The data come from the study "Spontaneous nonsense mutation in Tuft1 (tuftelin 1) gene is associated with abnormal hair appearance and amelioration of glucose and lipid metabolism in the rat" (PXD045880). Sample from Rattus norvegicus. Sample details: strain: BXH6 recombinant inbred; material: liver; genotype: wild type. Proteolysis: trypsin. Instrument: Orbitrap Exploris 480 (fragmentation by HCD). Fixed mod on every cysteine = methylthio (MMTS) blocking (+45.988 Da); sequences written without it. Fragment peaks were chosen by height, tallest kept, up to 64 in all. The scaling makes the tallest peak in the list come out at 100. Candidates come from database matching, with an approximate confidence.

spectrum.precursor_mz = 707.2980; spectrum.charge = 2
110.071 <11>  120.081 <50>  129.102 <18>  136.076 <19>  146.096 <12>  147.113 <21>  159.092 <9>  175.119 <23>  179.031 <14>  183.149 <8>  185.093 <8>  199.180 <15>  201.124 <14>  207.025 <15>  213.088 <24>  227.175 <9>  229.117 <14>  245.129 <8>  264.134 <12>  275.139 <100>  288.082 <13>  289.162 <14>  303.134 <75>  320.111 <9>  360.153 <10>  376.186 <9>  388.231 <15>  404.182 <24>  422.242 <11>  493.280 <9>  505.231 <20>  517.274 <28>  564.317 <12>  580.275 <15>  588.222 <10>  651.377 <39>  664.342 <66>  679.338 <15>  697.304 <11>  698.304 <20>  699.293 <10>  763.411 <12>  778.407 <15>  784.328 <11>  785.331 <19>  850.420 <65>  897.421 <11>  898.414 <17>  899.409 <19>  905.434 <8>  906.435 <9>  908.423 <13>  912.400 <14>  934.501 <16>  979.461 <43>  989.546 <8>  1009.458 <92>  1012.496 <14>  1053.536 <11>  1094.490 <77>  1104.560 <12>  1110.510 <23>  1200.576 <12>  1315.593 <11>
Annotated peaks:
- y8, 1094.49
- y5, 664.34
- y6, 850.42
- immonium F, 120.08
- y7, 979.46
- y4, 517.27
- y1, 175.12
- b2, 207.03
- y3, 388.23
- y2, 289.16
- a2, 179.03
- b3, 320.11
- immonium W, 159.09
- internal FEV, 376.19
Matches: {"GCIDEWFEVNR": "99%"}
Modified residues: only the fixed ones | Calculated mass: 1412.5853 Da | Matched intensity: 32% | Bond coverage: 9 of 10 | Protein match: RING-type E3 ubiquitin transferase (Znrf2, A0ABK0LSC4) | Residues: 283-293 | Measured neutral mass: 1412.581 Da | Residues the ladder does not order: G1-C2